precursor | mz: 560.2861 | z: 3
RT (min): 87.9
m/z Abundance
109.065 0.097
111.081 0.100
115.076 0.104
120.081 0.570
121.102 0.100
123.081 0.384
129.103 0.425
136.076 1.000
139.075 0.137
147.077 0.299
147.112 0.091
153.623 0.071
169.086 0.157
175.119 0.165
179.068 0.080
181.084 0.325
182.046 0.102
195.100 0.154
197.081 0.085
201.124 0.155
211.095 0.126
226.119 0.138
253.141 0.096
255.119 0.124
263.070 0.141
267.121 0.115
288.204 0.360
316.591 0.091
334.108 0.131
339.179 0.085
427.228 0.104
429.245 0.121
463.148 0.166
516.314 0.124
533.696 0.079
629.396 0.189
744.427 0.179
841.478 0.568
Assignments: y1 +R at 175.119 | y2 +L at 288.204 | y4 +VE at 516.314 | y5 +I at 629.396 | y6 +D at 744.427 | y7 +P at 841.478 | b2 +DM[Oxidation] at 263.070 | b3 +A at 334.108 | b4 +E at 463.148 | Imm-Y at 136.076
Candidate: DM[Oxidation]AEIVYPDIVELR
Probability correct: 99%
PTMs: oxidation on M2; Elemental formula: C74H119N17O25S; Monoisotopic mass: 1677.8284 Da; Precursor mass error: +4.8 ppm; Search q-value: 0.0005; Protein match: YdbS-like PH domain-containing protein (PTTT1_LOCUS22544, A0A8J9X4Q9); Position in protein: 71-84

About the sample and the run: This sample is of Phaeodactylum tricornutum origin. Digest: trypsin. Instrument: Q Exactive HF (fragmentation by HCD).